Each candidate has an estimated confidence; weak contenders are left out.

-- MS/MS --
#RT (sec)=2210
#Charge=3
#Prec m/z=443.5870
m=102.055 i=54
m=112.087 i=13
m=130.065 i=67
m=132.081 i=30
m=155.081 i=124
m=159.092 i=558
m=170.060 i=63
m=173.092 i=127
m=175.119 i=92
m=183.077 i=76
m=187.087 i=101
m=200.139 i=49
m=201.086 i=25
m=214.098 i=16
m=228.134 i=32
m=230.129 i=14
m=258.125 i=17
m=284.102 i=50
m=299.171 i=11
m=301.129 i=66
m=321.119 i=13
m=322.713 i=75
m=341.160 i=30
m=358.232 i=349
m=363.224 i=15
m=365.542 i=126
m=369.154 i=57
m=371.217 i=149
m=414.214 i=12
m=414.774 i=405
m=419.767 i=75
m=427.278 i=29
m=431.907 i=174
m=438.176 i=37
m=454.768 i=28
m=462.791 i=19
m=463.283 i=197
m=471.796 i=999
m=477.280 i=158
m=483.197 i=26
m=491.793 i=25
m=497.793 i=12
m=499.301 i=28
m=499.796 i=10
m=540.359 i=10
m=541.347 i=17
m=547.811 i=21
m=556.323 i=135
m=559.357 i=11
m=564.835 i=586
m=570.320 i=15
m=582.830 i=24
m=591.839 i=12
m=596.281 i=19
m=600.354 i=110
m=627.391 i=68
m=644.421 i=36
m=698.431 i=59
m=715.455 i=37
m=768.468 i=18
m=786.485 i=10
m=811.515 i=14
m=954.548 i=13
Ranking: {"EAWNLASILRR": "99%"}
PTMs: none
Calculated monoisotopic mass: 1327.7361 Da
Share of listed intensity explained: 75%
Backbone bonds with an ion: 7 of 10
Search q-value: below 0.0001
Protein: Ribonuclease R (rnr, B2UQL2)
Location: 417-427
Measured neutral mass: 1327.739 Da
Order not shown by the fragments: S7-R10
Fragment ions: y1 (175.119), y5 (644.421), y5++ (322.713), y6 (715.455), y6++ (358.232), y7++ (414.774), y8++ (471.796), y9++ (564.835), y10++ (600.354), b2 (201.086), y3-NH3 (427.278), y4-NH3 (540.359), y5-NH3 (627.391), y6-NH3 (698.431), y7-NH3 (811.515), y8-H2O++ (462.791), y8-NH3++ (463.283), y9-NH3++ (556.323), y10-NH3++ (591.839), b2-H2O (183.077), b3-H2O (369.154), b4-H2O (483.197), b5-H2O (596.281), a1 (102.055), a2 (173.092), NL-CO internal (200.139), NL internal (228.134), AW-CO internal (230.129), AW internal (258.125), NLA internal (299.171), WN internal (301.129), WNL internal (414.214), R-NH3 immonium (112.087), W immonium (159.092)

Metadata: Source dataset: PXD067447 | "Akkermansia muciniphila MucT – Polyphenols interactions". organism=Akkermansia muciniphila ATCC BAA-835. Recorded for this sample: strain: MucT (ATCC BAA-835); material: cells; medium: basal medium; treatment: vehicle control; time: 12 h. The peptides result from digestion with trypsin. For these measurements the instrument was Orbitrap Exploris 480 and fragmentation was done by HCD.